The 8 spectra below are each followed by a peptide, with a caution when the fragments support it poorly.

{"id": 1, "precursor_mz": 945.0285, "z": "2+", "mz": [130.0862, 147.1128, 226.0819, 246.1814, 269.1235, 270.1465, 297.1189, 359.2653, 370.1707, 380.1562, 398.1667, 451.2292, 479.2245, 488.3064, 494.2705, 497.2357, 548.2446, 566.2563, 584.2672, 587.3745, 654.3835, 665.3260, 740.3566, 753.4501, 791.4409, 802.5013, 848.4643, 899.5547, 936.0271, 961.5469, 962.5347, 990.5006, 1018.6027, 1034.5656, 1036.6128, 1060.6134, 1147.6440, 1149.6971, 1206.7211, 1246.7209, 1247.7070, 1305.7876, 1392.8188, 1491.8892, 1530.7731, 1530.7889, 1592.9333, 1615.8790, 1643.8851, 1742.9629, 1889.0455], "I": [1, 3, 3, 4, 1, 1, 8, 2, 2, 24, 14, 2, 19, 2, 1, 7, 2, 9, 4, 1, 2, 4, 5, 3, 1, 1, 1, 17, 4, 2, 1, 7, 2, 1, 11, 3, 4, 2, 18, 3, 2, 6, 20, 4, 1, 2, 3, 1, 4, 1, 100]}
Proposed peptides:
1. AN[Ammonia-loss]GATVSVGIHPSKVEIVK (fair, 70%)
Fragment annotation:
ion	m/z
y_1-NH3	130.0862
y_1	147.1128
b_3	226.0819
y_2	246.1814
a_4	269.1235
b_4	297.1189
y_3	359.2653
a_5	370.1707
b_5-H2O	380.1562
b_5	398.1667
b_6-H2O	479.2245
y_4	488.3064
b_6	497.2357
b_7-H2O	566.2563
b_7	584.2672
y_5	587.3745
PSKVEI internal	654.3835
b_8-H2O	665.3260
b_9	740.3566
y_7	802.5013
y_8	899.5547
parent-H2O++	936.0271
b_11	990.5006
y_9-H2O	1018.6027
y_9	1036.6128
y_10	1149.6971
y_11	1206.7211
y_12	1305.7876
y_13	1392.8188
y_14	1491.8892
b_16	1530.7889
y_15	1592.9333
a_17	1615.8790
b_17	1643.8851
parent	1889.0455

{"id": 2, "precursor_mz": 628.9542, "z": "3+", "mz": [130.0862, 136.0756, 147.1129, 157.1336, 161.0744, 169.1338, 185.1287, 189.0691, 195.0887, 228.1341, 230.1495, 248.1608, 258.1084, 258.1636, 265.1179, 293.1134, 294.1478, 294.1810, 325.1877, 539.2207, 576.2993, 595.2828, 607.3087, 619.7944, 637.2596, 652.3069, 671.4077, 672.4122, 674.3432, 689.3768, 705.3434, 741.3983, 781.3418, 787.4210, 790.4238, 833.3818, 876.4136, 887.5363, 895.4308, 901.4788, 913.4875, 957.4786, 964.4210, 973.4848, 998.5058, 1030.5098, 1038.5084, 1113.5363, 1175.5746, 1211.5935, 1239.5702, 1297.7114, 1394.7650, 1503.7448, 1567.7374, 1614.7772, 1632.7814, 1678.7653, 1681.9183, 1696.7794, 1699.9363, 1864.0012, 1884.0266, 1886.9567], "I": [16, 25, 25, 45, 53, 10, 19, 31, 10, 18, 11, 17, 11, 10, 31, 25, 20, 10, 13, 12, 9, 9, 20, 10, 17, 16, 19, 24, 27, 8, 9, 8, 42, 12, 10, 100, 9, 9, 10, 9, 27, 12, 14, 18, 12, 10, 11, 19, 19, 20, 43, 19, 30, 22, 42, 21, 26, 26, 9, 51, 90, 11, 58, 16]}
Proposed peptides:
1. GMESAGIHETTYNSIM[Oxidation]K (tentative, 55%)
Fragment annotation:
ion	m/z
y_1-NH3	130.0862
immonium Y	136.0756
y_1	147.1129
a_2	161.0744
b_2	189.0691
y_2-CH4SO	230.1495
y_2	294.1478
y_12++	705.3434
y_9-CH4SO	1038.5084
y_10-CH4SO	1175.5746
y_10	1239.5702
y_14-CH4SO	1503.7448
y_14	1567.7374
y_15-CH4SO	1632.7814
y_15-H2O	1678.7653
y_15	1696.7794

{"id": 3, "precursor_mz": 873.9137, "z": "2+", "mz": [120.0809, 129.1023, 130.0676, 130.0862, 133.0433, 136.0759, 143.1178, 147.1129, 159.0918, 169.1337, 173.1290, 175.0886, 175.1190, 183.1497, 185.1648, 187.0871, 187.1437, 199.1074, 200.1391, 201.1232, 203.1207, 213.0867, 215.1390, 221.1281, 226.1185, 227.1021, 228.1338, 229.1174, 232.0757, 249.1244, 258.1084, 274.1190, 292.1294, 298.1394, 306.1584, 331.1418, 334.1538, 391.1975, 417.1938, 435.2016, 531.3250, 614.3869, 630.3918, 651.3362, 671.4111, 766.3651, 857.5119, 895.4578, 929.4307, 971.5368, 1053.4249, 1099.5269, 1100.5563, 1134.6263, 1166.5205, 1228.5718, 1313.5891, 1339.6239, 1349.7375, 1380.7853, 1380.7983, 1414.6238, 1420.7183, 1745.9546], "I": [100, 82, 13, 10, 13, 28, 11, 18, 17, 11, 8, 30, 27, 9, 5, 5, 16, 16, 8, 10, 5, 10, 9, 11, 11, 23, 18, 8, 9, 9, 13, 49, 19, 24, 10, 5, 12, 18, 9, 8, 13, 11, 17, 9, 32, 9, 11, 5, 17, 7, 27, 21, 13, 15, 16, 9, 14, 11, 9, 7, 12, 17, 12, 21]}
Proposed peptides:
1. [Carbamyl]-TFVQEGIYDEFVEK (good, 90%)
Molecular formula: C80H115N17O27
Backbone bonds with an ion: 8 of 13
Order not shown by the fragments: T1-F2, G6-I7, E10-E13
Fragment annotation:
ion	m/z
immonium F	120.0809
y_1-H2O	129.1023
y_1-NH3	130.0862
immonium Y	136.0759
y_1	147.1129
b_2-H2O	274.1190
b_2	292.1294
b_3	391.1975
y_5	651.3362
y_6	766.3651
y_7	929.4307
y_9	1099.5269
y_10	1228.5718

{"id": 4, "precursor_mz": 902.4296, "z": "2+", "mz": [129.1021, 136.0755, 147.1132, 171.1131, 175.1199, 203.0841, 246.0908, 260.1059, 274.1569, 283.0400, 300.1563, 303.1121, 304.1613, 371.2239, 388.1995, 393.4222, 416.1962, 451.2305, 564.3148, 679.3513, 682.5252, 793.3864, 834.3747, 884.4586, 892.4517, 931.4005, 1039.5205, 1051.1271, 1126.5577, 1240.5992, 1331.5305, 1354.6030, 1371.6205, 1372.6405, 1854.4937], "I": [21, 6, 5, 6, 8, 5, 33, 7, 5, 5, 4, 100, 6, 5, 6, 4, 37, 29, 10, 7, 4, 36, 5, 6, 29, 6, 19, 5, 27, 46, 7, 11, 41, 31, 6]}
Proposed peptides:
1. AMVIM[Oxidation]NSFVNDIFER isolated at M+2 (tentative, 55%)
2. AM[Oxidation]VIMNSFVNDIFER isolated at M+2 (speculative, 35%)
Fragment annotation (top candidate):
ion	m/z
y_1	175.1199
b_2	203.0841
a_3	274.1569
y_2	304.1613
y_3	451.2305
y_4	564.3148
y_5	679.3513
y_6	793.3864
y_7	892.4517
y_8	1039.5205
y_9	1126.5577
y_10	1240.5992

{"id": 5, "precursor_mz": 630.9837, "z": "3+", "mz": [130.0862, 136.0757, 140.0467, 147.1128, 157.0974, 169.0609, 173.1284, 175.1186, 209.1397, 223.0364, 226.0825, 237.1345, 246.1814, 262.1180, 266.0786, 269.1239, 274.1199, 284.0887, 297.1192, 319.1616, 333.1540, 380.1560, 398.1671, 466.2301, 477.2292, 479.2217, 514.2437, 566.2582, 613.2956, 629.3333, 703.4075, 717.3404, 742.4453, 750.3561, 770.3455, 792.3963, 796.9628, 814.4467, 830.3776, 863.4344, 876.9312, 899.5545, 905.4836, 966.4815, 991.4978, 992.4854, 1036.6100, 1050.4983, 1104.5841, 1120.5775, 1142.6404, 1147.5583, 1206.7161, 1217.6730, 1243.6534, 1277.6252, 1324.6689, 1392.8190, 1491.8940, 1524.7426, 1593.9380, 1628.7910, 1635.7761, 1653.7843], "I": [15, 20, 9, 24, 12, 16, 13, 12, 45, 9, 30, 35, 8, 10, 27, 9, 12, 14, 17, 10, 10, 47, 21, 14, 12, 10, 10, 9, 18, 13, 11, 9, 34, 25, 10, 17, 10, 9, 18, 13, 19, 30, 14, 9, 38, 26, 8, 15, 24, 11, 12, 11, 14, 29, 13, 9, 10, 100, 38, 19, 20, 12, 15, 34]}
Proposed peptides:
1. HVEAEGFKEIHFFGDK isolated at M+1 (good, 90%)
Molecular formula: C88H124N22O25
Backbone bonds with an ion: 13 of 15
Order not shown by the fragments: A4-E5, G6-F7
Fragment annotation:
ion	m/z
y_1-NH3	130.0862
y_1	147.1128
a_2	209.1397
b_2	237.1345
y_3	319.1616
y_4	466.2301
b_9++	514.2437
b_5	566.2582
y_5	613.2956
y_6	750.3561
b_7	770.3455
y_7	863.4344
y_15++	876.9312
y_8	992.4854
y_9	1120.5775
b_11	1277.6252
y_11	1324.6689
y_13	1524.7426
b_14	1628.7910
y_14-H2O	1635.7761
y_14	1653.7843

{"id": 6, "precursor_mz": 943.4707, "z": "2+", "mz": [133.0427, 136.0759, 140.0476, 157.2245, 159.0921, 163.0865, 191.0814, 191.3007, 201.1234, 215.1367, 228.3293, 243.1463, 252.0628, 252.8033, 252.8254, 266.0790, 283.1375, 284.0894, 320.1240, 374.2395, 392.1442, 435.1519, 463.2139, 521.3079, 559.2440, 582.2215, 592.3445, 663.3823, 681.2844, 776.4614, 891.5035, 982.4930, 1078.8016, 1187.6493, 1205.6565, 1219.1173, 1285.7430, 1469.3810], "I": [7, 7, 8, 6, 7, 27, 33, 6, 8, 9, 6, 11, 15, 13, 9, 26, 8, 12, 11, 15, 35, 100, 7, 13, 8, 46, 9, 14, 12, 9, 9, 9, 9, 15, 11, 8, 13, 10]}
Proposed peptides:
1. [Carbamyl]-FEDFVQSVDIAAFNKI (good, 90%)
Molecular formula: C87H128N20O27
Backbone bonds with an ion: 10 of 15
Order not shown by the fragments: Q6-D9, N14-I16
Fragment annotation:
ion	m/z
a_1	163.0865
b_1	191.0814
NK internal	243.1463
b_2	320.1240
y_3	374.2395
EDF internal	392.1442
b_3	435.1519
y_4	521.3079
b_4	582.2215
y_5	592.3445
y_6	663.3823
b_5	681.2844
y_7	776.4614
y_11-H2O	1187.6493
y_11	1205.6565

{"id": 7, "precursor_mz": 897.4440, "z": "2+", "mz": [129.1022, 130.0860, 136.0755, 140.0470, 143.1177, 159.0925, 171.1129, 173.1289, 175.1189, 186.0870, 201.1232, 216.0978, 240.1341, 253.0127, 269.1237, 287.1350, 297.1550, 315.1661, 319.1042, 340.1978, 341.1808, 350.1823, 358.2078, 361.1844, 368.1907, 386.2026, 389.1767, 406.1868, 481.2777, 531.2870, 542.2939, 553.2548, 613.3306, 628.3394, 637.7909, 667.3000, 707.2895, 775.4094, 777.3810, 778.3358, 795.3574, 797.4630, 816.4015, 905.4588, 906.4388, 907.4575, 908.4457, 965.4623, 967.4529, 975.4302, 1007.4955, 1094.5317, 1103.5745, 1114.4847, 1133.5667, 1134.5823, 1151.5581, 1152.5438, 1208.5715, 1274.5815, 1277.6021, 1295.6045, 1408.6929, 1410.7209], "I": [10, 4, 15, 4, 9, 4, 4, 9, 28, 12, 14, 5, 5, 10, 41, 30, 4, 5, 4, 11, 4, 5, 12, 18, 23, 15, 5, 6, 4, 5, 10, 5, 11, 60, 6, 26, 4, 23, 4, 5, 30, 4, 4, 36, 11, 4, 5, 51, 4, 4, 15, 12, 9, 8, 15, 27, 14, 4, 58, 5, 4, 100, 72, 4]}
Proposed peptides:
1. ANTVLSGGSTMFPGIADR (firm, 99%)
Molecular formula: C76H124N22O26S
Backbone bonds with an ion: 14 of 17
Termini: one end was not made by the enzyme
Order not shown by the fragments: A1-N2, G14-I15, A16-D17
Fragment annotation:
ion	m/z
GI-CO internal	143.1177
GI internal	171.1129
TV-CO internal	173.1289
y_1	175.1189
b_2	186.0870
TV internal	201.1232
NT internal	216.0978
b_3-H2O	269.1237
b_3	287.1350
NTV-H2O internal	297.1550
NTV internal	315.1661
a_4	358.2078
y_3	361.1844
b_4-H2O	368.1907
b_4	386.2026
b_5-H2O	481.2777
y_5	531.2870
y_6	628.3394
y_7	775.4094
y_8	906.4388
y_9	1007.4955
y_10	1094.5317
y_11	1151.5581
y_12	1208.5715
y_13-H2O	1277.6021
y_13	1295.6045
y_14	1408.6929

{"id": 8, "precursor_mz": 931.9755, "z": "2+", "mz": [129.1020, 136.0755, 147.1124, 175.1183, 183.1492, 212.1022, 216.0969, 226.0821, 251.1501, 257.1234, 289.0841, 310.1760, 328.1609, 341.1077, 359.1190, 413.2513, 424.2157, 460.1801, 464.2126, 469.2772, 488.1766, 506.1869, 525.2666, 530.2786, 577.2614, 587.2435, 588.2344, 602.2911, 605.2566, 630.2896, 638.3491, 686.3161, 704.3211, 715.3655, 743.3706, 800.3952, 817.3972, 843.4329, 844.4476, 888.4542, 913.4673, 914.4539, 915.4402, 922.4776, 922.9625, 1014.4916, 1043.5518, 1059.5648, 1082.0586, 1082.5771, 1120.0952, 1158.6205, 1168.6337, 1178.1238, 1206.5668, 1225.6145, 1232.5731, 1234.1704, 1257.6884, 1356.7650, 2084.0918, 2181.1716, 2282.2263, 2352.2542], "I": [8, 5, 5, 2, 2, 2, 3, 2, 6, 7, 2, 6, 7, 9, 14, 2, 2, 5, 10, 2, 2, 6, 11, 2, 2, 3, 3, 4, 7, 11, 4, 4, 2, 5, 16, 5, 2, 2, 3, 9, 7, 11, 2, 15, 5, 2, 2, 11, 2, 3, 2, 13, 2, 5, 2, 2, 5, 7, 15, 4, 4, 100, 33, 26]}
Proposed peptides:
1. ENDFVVVHNGIITNYK isolated at M+1 (firm, 99%)
Molecular formula: C84H128N22O26
Backbone bonds with an ion: 10 of 15
Order not shown by the fragments: E1-D3, H8-I11
Fragment annotation:
ion	m/z
y_1-H2O	129.1020
immonium Y	136.0755
y_1	147.1124
a_2	216.0969
b_2-H2O	226.0821
y_2	310.1760
b_3-H2O	341.1077
b_3	359.1190
y_3	424.2157
b_4-H2O	488.1766
b_4	506.1869
y_4	525.2666
y_9++	530.2786
a_5	577.2614
b_5-H2O	587.2435
b_5-NH3	588.2344
b_5	605.2566
y_5	638.3491
b_6-H2O	686.3161
b_6	704.3211
parent-H2O++	922.4776
parent-NH3++	922.9625
y_9	1059.5648
y_10	1158.6205
b_11-H2O	1206.5668
y_11	1257.6884
y_12	1356.7650

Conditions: The sample material stems from Nematostella vectensis. Enzyme used for proteolysis: trypsin. Tandem mass spectra were obtained on Q Exactive. Peaks come from MaxQuant's processed lists, in which most multiply charged fragments are given as 1+.